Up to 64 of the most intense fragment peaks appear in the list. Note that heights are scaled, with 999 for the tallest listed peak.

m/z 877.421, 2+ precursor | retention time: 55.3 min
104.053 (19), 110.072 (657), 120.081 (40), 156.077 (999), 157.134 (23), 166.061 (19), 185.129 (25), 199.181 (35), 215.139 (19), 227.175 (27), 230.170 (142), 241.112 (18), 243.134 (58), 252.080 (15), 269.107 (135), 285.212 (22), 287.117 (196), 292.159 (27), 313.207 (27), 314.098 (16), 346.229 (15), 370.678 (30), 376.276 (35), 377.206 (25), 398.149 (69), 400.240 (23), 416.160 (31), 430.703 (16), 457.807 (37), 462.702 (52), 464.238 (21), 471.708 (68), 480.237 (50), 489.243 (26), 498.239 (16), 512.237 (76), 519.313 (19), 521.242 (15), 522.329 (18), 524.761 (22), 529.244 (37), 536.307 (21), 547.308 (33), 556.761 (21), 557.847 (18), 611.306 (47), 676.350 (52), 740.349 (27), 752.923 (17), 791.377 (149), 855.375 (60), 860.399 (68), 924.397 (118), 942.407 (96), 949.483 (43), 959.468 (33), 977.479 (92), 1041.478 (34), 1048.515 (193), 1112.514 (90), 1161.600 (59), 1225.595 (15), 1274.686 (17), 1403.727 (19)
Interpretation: (tmt)-M(ox)SFEDSVAILEMH
Reliability: 99%
Intensity explained: 81%
From protein: Titin (Ttn, A2ASS6)
Position in protein: 8242-8254
Species: Mus musculus
Peptide ends: one end was not made by the enzyme
Peak assignments:
imm(M)	104.053
imm(H)	110.072
imm(F)	120.081
y1	156.077
AI-CO internal	157.134
AI internal	185.129
IL-CO internal	199.181
LE-CO internal	215.139
IL internal	227.175
cleaved tag	230.170
LE internal	243.134
y2-H2O	269.107
y2	287.117
b1	377.206
y3-H2O	398.149
b2-CH4SO	400.240
y3	416.160
b2	464.238
y4	529.244
b3-CH4SO	547.308
b3	611.306
b4-CH4SO	676.350
b4	740.349
b5-CH4SO	791.377
b5	855.375
b6-H2O	924.397
b6	942.407
b7-CH4SO	977.479
b7	1041.478
b8-CH4SO	1048.515
b8	1112.514
b9-CH4SO	1161.600
b9	1225.595
b10-CH4SO	1274.686
b11-CH4SO	1403.727

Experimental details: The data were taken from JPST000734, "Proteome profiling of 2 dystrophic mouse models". The sample was sourced from Mus musculus. Sample details: strain: C57BL/6 background; material: tibialis anterior muscle; health: mixed: healthy and Duchenne muscular dystrophy models; time: 80 weeks of age; multiplexed genotypes: wild type, mdx, mdx52 (3 mice each); fraction: IEF fraction 18. The digest was prepared with trypsin. Fragmentation by HCD; spectra measured on Q Exactive.